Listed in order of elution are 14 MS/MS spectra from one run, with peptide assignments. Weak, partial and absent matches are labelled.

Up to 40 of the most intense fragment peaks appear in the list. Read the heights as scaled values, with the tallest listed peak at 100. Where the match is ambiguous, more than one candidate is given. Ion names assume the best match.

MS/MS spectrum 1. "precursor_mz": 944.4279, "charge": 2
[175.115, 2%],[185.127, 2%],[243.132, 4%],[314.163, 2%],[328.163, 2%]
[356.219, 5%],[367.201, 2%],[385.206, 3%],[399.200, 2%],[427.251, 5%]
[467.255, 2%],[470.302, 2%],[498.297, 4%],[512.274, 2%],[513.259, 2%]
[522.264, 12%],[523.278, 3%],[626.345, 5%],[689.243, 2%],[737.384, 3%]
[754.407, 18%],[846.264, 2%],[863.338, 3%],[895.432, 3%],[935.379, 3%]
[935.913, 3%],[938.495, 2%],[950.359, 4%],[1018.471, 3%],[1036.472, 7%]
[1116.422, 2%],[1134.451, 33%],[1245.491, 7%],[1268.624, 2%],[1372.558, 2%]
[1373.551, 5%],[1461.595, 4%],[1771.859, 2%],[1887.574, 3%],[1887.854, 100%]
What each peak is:
* 522.264 = y4
* 863.338 = y7 +SSS[Phospho]
* 950.359 = y8 +S
* 1134.451 = y10 +PS
* 1461.595 = y13 +AQQ
* 243.132 = b2 +LE
* 356.219 = b3 +L
* 427.251 = b4 +A
* 498.297 = b5 +A
* 626.345 = b6 +Q
* 754.407 = b7 +Q
* 938.495 = b9 +PS
* 1036.472 = y10-H3PO4
* 1116.422 = y10-H2O
* 1245.491 = y11-NH3
* 1372.558 = y12-H2O
* 1373.551 = y12-NH3
* 737.384 = b7-NH3
* 1268.624 = b13-H3PO4
* 895.432 = precursor-H3PO4++
* 935.913 = precursor-NH3++
* 1887.854 = precursor
* 185.127 = internal LA
* 328.163 = internal AQQ
* 385.206 = internal ELAA
* 399.200 = internal AAQQ
Interpretation: LELAAQQPSSSSS[Phospho]PSYR
Match probability: 0.75
Runners-up: LELAAQQPSSS[Phospho]SSPSYR, probability 0.10; LELAAQQPSSSS[Phospho]SPSYR, probability 0.10
Positional isomers that this scan does not fully resolve.
Precursor neutral mass: 1886.841 Da

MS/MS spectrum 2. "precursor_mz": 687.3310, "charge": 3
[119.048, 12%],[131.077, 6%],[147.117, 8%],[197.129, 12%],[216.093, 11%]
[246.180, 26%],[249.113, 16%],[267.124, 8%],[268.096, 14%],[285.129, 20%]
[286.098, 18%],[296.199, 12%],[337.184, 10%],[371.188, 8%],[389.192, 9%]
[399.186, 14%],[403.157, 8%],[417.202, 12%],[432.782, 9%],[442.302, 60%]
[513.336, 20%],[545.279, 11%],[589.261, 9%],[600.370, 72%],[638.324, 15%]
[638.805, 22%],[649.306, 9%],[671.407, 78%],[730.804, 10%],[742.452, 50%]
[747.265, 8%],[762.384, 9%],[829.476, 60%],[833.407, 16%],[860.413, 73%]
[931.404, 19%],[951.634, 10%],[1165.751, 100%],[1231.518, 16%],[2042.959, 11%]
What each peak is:
* 246.180 = y2 +VK
* 442.302 = y4 +PV
* 513.336 = y5 +A
* 600.370 = y6 +S
* 671.407 = y7 +A
* 742.452 = y8 +A
* 829.476 = y9 +S
* 931.404 = b8
* 1231.518 = b11 +NGE
* 730.804 = b14++ +SAA
* 649.306 = b6-H3PO4
* 762.384 = b7-H3PO4
* 197.129 = internal PV
Interpretation: SQS[Phospho]LNHLANGESAASAPVVK
Match probability: 0.50
Runners-up: S[Phospho]QSLNHLANGESAASAPVVK, probability 0.45
Positional isomers that this scan does not fully resolve.
Precursor neutral mass: 2058.971 Da

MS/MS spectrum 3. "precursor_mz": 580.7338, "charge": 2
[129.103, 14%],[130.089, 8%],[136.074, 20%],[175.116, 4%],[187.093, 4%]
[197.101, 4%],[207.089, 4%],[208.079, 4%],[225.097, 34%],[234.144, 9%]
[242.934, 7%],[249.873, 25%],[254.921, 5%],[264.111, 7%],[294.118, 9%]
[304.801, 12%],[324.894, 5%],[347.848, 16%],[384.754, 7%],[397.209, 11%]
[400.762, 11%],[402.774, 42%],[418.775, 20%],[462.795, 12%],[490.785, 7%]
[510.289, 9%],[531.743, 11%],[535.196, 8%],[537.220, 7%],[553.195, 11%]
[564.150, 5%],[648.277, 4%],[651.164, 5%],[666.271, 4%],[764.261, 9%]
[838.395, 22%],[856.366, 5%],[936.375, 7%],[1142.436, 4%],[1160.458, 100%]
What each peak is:
* 234.144 = y2 +SK
* 397.209 = y3 +Y
* 510.289 = y4 +I
* 936.375 = y8
* 537.220 = y9++ +H
* 225.097 = b2 +SH
* 651.164 = b6
* 764.261 = b7 +I
* 129.103 = y1-H2O
* 130.089 = y1-NH3
* 838.395 = y8-H3PO4
* 207.089 = b2-H2O
* 294.118 = b3-H3PO4
* 553.195 = b6-H3PO4
* 197.101 = a2
* 531.743 = precursor-H3PO4++
* 1160.458 = precursor
* 136.074 = Y immonium
Interpretation: SHS[Phospho]SGDIYSK
Match probability: 0.75
Runners-up: SHSS[Phospho]GDIYSK, probability 0.20
Positional isomers that this scan does not fully resolve.
Precursor neutral mass: 1159.453 Da

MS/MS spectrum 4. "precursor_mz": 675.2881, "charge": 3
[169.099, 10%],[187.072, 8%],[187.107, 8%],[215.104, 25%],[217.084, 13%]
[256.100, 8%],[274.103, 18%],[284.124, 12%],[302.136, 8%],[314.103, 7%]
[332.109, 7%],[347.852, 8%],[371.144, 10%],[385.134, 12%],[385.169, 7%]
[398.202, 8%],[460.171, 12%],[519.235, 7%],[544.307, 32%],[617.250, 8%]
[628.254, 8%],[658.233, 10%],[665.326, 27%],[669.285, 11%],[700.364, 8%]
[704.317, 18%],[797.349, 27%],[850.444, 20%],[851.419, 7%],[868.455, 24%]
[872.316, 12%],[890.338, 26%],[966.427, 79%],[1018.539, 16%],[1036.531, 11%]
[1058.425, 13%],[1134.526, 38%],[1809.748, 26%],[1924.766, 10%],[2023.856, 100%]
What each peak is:
* 544.307 = y5
* 966.427 = y9
* 519.235 = y10++ +A
* 1134.526 = y11 +P
* 704.317 = y14++ +SAD
* 797.349 = y16++ +GE
* 1809.748 = y18 +SE
* 1924.766 = y19 +D
* 215.104 = b2 +VD
* 302.136 = b3 +S
* 617.250 = b6 +EGE
* 890.338 = b9 +SAD
* 1058.425 = b11 +PA
* 700.364 = y7-H3PO4
* 868.455 = y9-H3PO4
* 1036.531 = y11-H3PO4
* 284.124 = b3-H2O
* 872.316 = b9-H2O
* 187.107 = a2
* 669.285 = precursor-H2O+++
* 2023.856 = precursor
* 169.099 = internal PA
* 187.072 = internal EG
* 217.084 = internal SE
* 274.103 = internal SEG
* 332.109 = internal DSE
* 398.202 = internal PDGK
Interpretation: VDSEGESADPAPASS[Phospho]PDGKK
Match probability: 0.85
Runners-up: VDSEGESADPAPAS[Phospho]SPDGKK, probability 0.15
Positional isomers that this scan does not fully resolve.
Matched intensity: 79%; Precursor neutral mass: 2022.842 Da

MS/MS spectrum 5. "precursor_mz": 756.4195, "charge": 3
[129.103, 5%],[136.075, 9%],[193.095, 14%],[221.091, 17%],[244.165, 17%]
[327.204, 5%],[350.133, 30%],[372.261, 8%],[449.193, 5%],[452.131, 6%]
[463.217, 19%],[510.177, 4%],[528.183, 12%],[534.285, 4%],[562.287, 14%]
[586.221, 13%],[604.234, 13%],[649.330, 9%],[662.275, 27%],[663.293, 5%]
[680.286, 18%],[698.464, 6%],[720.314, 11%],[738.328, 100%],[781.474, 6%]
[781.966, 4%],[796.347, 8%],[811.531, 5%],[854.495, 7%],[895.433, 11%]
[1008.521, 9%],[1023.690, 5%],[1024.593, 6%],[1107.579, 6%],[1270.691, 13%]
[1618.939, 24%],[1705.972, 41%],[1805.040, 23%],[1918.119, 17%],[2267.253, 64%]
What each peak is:
* 244.165 = y2 +PK
* 372.261 = y3 +K
* 698.464 = y6 +VNL
* 811.531 = y7 +L
* 1023.690 = y9 +LV
* 1618.939 = y15
* 1705.972 = y16 +S
* 1805.040 = y17 +V
* 1918.119 = y18 +L
* 221.091 = b2 +GY
* 350.133 = b3 +E
* 463.217 = b4 +L
* 562.287 = b5 +V
* 649.330 = b6 +S
* 129.103 = y1-H2O
* 193.095 = a2
* 2267.253 = precursor
* 327.204 = internal LVN
* 136.075 = Y immonium
Interpretation: GYELVSGGTENHLVLVNLKPK
Match probability: 0.99
Runners-up: none in contention
Matched intensity: 53%; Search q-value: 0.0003; Precursor neutral mass: 2266.237 Da

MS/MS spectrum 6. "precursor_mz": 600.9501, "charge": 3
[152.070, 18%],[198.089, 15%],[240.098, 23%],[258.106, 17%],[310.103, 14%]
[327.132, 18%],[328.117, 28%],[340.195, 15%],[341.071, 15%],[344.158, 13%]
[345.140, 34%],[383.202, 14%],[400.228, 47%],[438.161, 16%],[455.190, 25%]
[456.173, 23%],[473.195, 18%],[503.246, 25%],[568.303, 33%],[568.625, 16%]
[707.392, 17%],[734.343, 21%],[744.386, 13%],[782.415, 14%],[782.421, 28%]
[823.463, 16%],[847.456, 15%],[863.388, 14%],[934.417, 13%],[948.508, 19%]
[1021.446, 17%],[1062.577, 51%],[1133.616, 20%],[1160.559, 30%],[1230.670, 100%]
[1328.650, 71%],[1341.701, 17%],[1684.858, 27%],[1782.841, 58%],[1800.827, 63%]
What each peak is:
* 400.228 = y4
* 1160.559 = y11
* 1328.650 = y13 +PA
* 345.140 = b3 +QSE
* 473.195 = b4 +Q
* 383.202 = y4-NH3
* 707.392 = y7-NH3
* 1062.577 = y11-H3PO4
* 1133.616 = y12-H3PO4
* 1230.670 = y13-H3PO4
* 744.386 = y15-H3PO4++
* 198.089 = b2-H2O
* 327.132 = b3-H2O
* 328.117 = b3-NH3
* 455.190 = b4-H2O
* 456.173 = b4-NH3
* 568.303 = precursor-H3PO4+++
* 1800.827 = precursor
* 240.098 = internal EQ-H2O
* 258.106 = internal EQ
Interpretation: QSEQPAPTAS[Phospho]PARPGAR
Match probability: 0.80
Runners-up: QSEQPAPT[Phospho]ASPARPGAR, probability 0.10
Positional isomers that this scan does not fully resolve.
Precursor neutral mass: 1799.828 Da

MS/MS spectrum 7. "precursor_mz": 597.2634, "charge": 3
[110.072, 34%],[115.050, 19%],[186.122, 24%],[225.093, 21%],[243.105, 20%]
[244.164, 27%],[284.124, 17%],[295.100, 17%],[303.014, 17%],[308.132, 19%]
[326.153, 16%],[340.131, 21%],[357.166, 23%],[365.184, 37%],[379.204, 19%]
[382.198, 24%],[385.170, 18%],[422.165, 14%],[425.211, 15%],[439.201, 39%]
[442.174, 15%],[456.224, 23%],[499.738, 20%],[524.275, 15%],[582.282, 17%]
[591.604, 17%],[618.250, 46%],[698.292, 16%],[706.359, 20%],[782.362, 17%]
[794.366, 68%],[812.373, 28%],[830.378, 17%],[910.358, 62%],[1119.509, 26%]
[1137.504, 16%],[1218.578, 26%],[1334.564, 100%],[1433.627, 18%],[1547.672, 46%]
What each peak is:
* 244.164 = y2 +PK
* 910.358 = y8
* 618.250 = y11++ +TSH
* 1334.564 = y12 +V
* 1433.627 = y13 +V
* 1547.672 = y14 +N
* 115.050 = b2 +GG
* 243.105 = b3 +Q
* 456.224 = b5 +NV
* 582.282 = b12++
* 812.373 = y8-H3PO4
* 1137.504 = y11-H3PO4
* 340.131 = b4-NH3
* 439.201 = b5-NH3
* 284.124 = internal PDA
* 425.211 = internal VTSH
* 110.072 = H immonium
Interpretation: GGQNVVTSHPDAESS[Phospho]PK
Match probability: 0.80
Runners-up: GGQNVVTSHPDAES[Phospho]SPK, probability 0.20
Positional isomers that this scan does not fully resolve.
Precursor neutral mass: 1788.768 Da

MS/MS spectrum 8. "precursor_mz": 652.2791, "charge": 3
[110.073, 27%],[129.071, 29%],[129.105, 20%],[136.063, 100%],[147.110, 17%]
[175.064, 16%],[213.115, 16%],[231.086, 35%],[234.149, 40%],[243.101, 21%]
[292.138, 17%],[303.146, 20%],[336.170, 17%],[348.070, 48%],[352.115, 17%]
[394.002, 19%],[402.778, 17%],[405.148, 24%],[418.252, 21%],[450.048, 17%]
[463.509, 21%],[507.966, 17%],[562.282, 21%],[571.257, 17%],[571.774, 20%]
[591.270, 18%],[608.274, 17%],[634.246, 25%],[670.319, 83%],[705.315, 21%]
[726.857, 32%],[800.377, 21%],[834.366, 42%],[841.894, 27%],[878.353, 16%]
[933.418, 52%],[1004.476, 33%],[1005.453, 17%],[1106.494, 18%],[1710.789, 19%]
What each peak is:
* 147.110 = y1 +K
* 234.149 = y2 +S
* 591.270 = y6
* 705.315 = y7 +N
* 834.366 = y8 +E
* 933.418 = y9 +V
* 1004.476 = y10 +A
* 571.257 = y11++ +H
* 670.319 = y13++ +PT
* 726.857 = y14++ +I
* 800.377 = y15++ +M[Oxidation]
* 841.894 = y16-H3PO4++
* 405.148 = b4-H3PO4
* 110.073 = H immonium
Interpretation: SST[Phospho]M[Oxidation]IPTHAVENGANDSK
Match probability: 0.70
Runners-up: S[Phospho]STM[Oxidation]IPTHAVENGANDSK, probability 0.20; SS[Phospho]TM[Oxidation]IPTHAVENGANDSK, probability 0.10
Positional isomers that this scan does not fully resolve.
Precursor neutral mass: 1953.815 Da

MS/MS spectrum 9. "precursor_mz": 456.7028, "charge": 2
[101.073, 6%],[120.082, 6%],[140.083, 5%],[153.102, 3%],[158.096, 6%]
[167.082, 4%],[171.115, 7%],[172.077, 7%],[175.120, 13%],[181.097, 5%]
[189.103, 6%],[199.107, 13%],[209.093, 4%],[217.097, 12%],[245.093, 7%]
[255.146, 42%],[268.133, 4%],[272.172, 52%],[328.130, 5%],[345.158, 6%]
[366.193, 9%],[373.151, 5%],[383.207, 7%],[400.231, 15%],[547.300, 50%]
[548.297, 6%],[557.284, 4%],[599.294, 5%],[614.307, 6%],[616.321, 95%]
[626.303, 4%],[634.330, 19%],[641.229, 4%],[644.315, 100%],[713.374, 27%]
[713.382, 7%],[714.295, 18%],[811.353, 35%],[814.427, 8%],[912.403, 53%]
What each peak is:
* 175.120 = y1 +R
* 272.172 = y2 +P
* 400.231 = y3 +Q
* 547.300 = y4 +F
* 714.295 = y5 +S[Phospho]
* 811.353 = y6 +P
* 199.107 = b2 +TP
* 641.229 = b5 +S[Phospho]FQ
* 158.096 = y1-NH3
* 255.146 = y2-NH3
* 383.207 = y3-NH3
* 616.321 = y5-H3PO4
* 713.374 = y6-H3PO4
* 181.097 = b2-H2O
* 268.133 = b3-H3PO4
* 171.115 = a2
* 912.403 = precursor
* 120.082 = F immonium
Interpretation: TPS[Phospho]FQPR
Match probability: 0.95
Runners-up: none in contention
Matched intensity: 65%; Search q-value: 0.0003; Precursor neutral mass: 911.391 Da

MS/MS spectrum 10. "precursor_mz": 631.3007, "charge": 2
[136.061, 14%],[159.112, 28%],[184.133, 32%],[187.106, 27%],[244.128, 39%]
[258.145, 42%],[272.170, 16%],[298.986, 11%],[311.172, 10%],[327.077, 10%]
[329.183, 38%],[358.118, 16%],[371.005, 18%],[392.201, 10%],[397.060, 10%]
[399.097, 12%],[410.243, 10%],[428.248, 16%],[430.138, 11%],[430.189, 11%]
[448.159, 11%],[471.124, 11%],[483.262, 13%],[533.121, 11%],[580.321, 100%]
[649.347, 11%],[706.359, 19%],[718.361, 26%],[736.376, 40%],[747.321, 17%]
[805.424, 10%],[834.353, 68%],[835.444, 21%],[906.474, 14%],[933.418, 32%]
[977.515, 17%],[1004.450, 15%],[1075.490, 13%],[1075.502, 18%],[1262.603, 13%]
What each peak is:
* 272.170 = y2 +PR
* 483.262 = y4 +PN
* 580.321 = y5 +P
* 747.321 = y6 +S[Phospho]
* 834.353 = y7 +S
* 933.418 = y8 +V
* 1004.450 = y9 +A
* 1075.490 = y10 +A
* 187.106 = b2 +SV
* 258.145 = b3 +A
* 329.183 = b4 +A
* 428.248 = b5 +V
* 649.347 = y6-H3PO4
* 736.376 = y7-H3PO4
* 835.444 = y8-H3PO4
* 906.474 = y9-H3PO4
* 977.515 = y10-H3PO4
* 311.172 = b4-H2O
* 410.243 = b5-H2O
* 159.112 = a2
Interpretation: SVAAVSS[Phospho]PPNPR
Match probability: 0.99
Runners-up: none in contention
Matched intensity: 64%; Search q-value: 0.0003; Precursor neutral mass: 1260.587 Da

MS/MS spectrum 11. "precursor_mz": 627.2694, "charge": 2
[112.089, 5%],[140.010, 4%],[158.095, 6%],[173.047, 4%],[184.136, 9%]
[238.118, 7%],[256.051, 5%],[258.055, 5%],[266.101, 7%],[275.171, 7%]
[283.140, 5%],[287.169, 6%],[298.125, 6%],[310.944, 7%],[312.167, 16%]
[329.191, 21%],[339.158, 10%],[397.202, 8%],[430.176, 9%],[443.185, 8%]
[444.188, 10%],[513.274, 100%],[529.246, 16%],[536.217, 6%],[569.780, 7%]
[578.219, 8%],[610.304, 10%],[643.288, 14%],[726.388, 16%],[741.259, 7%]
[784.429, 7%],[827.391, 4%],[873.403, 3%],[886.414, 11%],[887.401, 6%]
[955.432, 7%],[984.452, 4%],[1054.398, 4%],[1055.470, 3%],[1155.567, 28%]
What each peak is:
* 329.191 = y3 +PGR
* 513.274 = y5 +PS
* 726.388 = y7 +VN
* 886.414 = y8 +C[Carbamidomethyl]
* 741.259 = b6
* 312.167 = y3-NH3
* 955.432 = y9-H3PO4
* 430.176 = b4-H3PO4
* 529.246 = b5-H3PO4
* 643.288 = b6-H3PO4
Interpretation: SLS[Phospho]C[Carbamidomethyl]VNPSPGR
Match probability: 0.55
Runners-up: S[Phospho]LSC[Carbamidomethyl]VNPSPGR, probability 0.40
Positional isomers that this scan does not fully resolve.
Precursor neutral mass: 1252.524 Da

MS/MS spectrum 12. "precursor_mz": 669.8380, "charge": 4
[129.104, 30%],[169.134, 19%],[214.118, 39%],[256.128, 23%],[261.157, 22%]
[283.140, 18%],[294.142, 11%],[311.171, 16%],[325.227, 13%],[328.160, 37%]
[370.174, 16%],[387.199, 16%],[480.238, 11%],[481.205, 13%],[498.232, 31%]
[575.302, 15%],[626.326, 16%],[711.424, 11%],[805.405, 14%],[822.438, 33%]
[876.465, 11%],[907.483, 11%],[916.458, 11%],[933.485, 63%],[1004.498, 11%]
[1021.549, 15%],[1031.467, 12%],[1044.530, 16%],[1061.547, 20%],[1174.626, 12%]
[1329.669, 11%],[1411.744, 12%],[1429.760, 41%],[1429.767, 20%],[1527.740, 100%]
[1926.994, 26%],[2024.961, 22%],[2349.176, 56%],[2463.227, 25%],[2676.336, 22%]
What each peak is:
* 261.157 = y3 +GGK
* 1031.467 = y10
* 1527.740 = y15
* 2024.961 = y20
* 2349.176 = y23 +PVK
* 2463.227 = y24 +N
* 214.118 = b3 +GGV
* 328.160 = b4 +N
* 907.483 = b10
* 1021.549 = b11 +N
* 575.302 = b12++ +Q
* 129.104 = y1-H2O
* 876.465 = y9-H3PO4
* 933.485 = y10-H3PO4
* 1061.547 = y11-H3PO4
* 1174.626 = y12-H3PO4
* 1429.760 = y15-H3PO4
* 1926.994 = y20-H3PO4
* 1004.498 = b11-NH3
* 2676.336 = precursor
* 256.128 = internal PGT
* 283.140 = internal QPG
* 311.171 = internal VNP
* 325.227 = internal PVK
* 370.174 = internal PGTN
* 498.232 = internal PGTNQ
Interpretation: GGVNPVKPGTNQPGTLQGGGT[Phospho]RYVGGK
Match probability: 0.90
Runners-up: none in contention
Matched intensity: 77%; Precursor neutral mass: 2675.323 Da

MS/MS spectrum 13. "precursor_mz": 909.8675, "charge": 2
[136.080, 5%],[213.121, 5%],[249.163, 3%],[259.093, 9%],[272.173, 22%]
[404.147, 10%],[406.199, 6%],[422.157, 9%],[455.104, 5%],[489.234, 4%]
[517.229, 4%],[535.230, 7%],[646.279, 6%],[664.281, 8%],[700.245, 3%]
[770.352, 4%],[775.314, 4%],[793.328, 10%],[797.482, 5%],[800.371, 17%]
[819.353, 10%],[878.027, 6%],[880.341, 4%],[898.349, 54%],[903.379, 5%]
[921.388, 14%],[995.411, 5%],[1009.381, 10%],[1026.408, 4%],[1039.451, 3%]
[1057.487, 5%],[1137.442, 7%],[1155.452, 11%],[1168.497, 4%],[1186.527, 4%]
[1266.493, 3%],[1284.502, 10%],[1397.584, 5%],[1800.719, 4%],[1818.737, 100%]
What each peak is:
* 272.173 = y2 +PR
* 700.245 = y5 +C[Carbamidomethyl]ST[Phospho]
* 898.349 = y7 +PT
* 1026.408 = y8 +Q
* 1155.452 = y9 +E
* 1284.502 = y10 +E
* 1397.584 = y11 +L
* 259.093 = b2 +EE
* 422.157 = b3 +Y
* 535.230 = b4 +L
* 664.281 = b5 +E
* 793.328 = b6 +E
* 921.388 = b7 +Q
* 800.371 = y7-H3PO4
* 880.341 = y7-H2O
* 1009.381 = y8-NH3
* 1057.487 = y9-H3PO4
* 1137.442 = y9-H2O
* 1186.527 = y10-H3PO4
* 1266.493 = y10-H2O
* 404.147 = b3-H2O
* 517.229 = b4-H2O
* 646.279 = b5-H2O
* 775.314 = b6-H2O
* 903.379 = b7-H2O
* 1818.737 = precursor
* 406.199 = internal EYL
Interpretation: EEYLEEQPTC[Carbamidomethyl]ST[Phospho]PR
Match probability: 0.80
Runners-up: EEYLEEQPTC[Carbamidomethyl]S[Phospho]TPR, probability 0.20
Positional isomers that this scan does not fully resolve.
Precursor neutral mass: 1817.720 Da

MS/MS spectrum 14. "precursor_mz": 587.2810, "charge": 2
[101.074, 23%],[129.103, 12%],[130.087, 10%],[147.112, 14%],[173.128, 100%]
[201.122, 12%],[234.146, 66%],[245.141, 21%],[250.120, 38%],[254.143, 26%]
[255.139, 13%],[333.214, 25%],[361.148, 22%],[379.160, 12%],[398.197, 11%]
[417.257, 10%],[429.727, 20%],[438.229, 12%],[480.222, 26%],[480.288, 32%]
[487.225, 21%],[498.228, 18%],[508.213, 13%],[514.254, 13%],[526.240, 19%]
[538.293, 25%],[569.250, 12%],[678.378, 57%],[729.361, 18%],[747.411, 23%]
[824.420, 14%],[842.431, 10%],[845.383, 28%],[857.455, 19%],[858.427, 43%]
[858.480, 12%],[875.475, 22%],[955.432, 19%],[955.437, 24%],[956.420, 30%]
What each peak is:
* 147.112 = y1 +K
* 234.146 = y2 +S
* 333.214 = y3 +V
* 480.288 = y4 +F
* 678.378 = y6 +PT
* 845.383 = y7 +S[Phospho]
* 487.225 = y8++ +Q
* 201.122 = b2 +SL
* 129.103 = y1-H2O
* 130.087 = y1-NH3
* 747.411 = y7-H3PO4
* 875.475 = y8-H3PO4
* 955.432 = y8-H2O
* 956.420 = y8-NH3
* 438.229 = y8-H3PO4++
* 398.197 = b4-H3PO4
* 842.431 = b8-H3PO4
* 173.128 = a2
* 538.293 = precursor-H3PO4++
Interpretation: SLQS[Phospho]PTFVSK
Match probability: 0.99
Runners-up: none in contention
Matched intensity: 56%; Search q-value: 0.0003; Precursor neutral mass: 1172.547 Da

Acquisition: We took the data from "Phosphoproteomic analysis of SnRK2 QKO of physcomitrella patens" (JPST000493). Sample details: organism: Physcomitrella patens. Enzymatic digestion was performed using trypsin. For these measurements the instrument was TripleTOF 5600.